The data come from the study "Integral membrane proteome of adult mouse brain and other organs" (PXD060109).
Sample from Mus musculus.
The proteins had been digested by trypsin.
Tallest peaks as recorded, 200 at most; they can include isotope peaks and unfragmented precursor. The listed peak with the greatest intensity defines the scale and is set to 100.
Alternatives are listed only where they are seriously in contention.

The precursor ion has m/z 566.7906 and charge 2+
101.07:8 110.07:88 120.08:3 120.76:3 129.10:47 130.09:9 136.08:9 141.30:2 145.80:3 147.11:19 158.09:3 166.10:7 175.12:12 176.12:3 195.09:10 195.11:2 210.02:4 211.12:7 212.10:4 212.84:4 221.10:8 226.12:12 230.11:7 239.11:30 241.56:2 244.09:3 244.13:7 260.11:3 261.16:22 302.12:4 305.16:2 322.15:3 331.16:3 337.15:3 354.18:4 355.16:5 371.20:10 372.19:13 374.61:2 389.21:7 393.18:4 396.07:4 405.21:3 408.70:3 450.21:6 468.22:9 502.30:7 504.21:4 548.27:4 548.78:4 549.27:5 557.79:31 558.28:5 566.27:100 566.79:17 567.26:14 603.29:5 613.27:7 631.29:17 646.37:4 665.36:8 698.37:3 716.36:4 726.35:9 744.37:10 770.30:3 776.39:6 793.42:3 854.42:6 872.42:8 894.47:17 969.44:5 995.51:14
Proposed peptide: HTTQYLQNK - firm, 99%
Mods: none; Formula: C49H77N15O16; Monoisotopic mass: 1131.5673 Da; Precursor mass error: -0.6 ppm; Matched intensity: 66%; Bond coverage: 8 of 8; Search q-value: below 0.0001; Order not shown by the fragments: none
Ion assignments: imm Q 101.07, imm H 110.07, y1-H2O 129.10, y1-NH3 130.09, imm Y 136.08, y1 147.11, a2 211.12, int. TQ-H2O 212.10, b2-H2O 221.10, int. TQ 230.11, b2 239.11, y2-NH3 244.13, y2 261.16, b3-H2O 322.15, int. TTQ 331.16, y3-H2O 371.20, y3-NH3 372.19, y3 389.21, int. TQY 393.18, int. QYL 405.21, b4-H2O 450.21, b4 468.22, y4 502.30, parent-H2O^2 557.79, parent^2 566.79, a5 603.29, b5-H2O 613.27, b5 631.29, y5 665.36, b6-H2O 726.35, b6 744.37, y6-NH3 776.39, y6 793.42, b7-H2O 854.42, b7 872.42, y7 894.47, b8-NH3 969.44, y8 995.51